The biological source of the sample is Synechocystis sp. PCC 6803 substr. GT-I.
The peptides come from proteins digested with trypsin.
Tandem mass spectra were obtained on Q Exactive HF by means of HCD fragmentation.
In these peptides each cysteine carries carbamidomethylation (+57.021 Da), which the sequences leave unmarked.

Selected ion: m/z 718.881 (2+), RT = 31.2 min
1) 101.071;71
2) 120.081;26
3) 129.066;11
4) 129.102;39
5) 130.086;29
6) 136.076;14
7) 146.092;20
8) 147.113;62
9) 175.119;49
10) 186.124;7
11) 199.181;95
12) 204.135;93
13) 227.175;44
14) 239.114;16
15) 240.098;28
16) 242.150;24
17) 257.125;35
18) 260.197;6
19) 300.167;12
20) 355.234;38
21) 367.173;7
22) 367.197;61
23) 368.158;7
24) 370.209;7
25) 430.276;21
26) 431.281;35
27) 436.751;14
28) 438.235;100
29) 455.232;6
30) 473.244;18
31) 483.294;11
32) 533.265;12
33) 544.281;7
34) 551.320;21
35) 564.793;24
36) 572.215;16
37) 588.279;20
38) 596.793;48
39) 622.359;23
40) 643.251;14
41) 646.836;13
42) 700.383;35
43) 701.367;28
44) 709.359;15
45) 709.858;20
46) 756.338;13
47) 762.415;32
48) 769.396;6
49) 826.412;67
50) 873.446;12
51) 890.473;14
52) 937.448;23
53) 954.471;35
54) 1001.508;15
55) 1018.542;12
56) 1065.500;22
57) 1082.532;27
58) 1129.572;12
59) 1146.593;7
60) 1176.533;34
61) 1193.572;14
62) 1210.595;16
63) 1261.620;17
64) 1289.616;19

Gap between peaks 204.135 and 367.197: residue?
A residue mass of 163.063, that of tyrosine (Y), matches the observed gap of 163.062.

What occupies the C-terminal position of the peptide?
That is lysine (K).

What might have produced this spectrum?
{"LLQQQGM[Oxidation]AIAYGK": "99%"}

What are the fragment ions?
mz,ion
101.071,immonium Q
129.102,y1-H2O
130.086,y1-NH3
136.076,immonium Y
147.113,y1
186.124,y2-H2O
199.181,a2
204.135,y2
227.175,b2
242.150,LQ internal
257.125,QQ internal
355.234,b3
367.197,y3
370.209,LQQ internal
438.235,y4
483.294,b4
551.320,y5
622.359,y6
762.415,y8-CH4SO
769.396,y7
826.412,y8
890.473,y9-CH4SO
937.448,y9-NH3
954.471,y9
1065.500,y10-NH3
1082.532,y10
1146.593,y11-CH4SO
1193.572,y11-NH3
1210.595,y11

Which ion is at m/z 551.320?
The signal at m/z 551.320 corresponds to y5, namely the last 5 residues (IAYGK), charge 1+.